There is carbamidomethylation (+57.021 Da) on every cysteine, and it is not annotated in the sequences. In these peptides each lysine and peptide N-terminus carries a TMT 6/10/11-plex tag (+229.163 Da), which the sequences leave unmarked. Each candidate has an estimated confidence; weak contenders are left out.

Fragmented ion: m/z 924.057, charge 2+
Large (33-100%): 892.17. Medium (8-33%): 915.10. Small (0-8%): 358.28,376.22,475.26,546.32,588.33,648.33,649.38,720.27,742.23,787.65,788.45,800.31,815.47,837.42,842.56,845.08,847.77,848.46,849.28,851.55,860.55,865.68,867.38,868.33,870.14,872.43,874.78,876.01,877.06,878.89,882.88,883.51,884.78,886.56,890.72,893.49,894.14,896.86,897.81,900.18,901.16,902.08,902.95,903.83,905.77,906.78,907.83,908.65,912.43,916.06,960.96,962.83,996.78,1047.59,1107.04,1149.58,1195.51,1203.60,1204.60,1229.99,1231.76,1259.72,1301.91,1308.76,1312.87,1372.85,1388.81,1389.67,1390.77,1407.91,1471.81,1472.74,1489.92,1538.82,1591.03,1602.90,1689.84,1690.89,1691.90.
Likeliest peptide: QTSPVSAM[Oxidation]LVLVK
Probability: 90%
Modified residues: oxidation on M8
Monoisotopic mass: 1846.1004 Da
Intensity explained: 10%
Bond coverage: 3 of 12
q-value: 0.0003
Protein's organism: Homo sapiens
Measured neutral mass: 1846.099 Da
Identified fragments: 376.22 y1, 546.32 b3, 588.33 y3, 883.51 b7-NH3, 915.10 precursor-H2O(2+), 1301.91 y10

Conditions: Species of origin: Homo sapiens. Digested with trypsin. Mass spectrometer: Orbitrap Fusion Lumos. Fragmentation method: CID. Fragment m/z values are accurate only to about 0.5.